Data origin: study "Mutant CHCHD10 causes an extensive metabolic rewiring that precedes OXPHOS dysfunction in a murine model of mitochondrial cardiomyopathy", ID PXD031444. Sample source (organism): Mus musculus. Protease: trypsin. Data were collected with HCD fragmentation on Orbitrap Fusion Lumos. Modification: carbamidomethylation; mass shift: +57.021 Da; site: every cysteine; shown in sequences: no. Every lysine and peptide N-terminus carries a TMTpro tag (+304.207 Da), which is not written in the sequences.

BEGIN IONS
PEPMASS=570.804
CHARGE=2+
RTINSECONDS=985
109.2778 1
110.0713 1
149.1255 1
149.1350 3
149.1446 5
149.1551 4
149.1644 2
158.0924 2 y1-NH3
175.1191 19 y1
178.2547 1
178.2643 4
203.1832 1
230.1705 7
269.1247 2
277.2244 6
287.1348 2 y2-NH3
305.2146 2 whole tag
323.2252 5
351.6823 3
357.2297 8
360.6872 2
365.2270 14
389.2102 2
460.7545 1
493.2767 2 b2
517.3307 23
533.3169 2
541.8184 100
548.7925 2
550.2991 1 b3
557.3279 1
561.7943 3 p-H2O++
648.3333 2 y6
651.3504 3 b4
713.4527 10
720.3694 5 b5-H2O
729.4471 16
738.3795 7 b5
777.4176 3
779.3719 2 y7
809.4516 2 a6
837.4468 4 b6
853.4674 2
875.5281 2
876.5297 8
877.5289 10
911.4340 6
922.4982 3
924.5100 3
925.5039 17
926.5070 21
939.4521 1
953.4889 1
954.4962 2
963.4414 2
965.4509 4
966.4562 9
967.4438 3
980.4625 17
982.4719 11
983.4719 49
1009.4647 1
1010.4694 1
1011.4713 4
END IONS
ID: GMGTSVER [good]
Modified residues: only the fixed ones
Calculated monoisotopic mass: 1139.5929 Da
Bond coverage: 7 of 7
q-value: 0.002
Protein match: Pyruvate dehydrogenase E1 component subunit alpha, somatic form, mitochondrial (Pdha1, P35486)
Peptide ends: one end was not made by the enzyme
Residues whose order the peaks leave open: none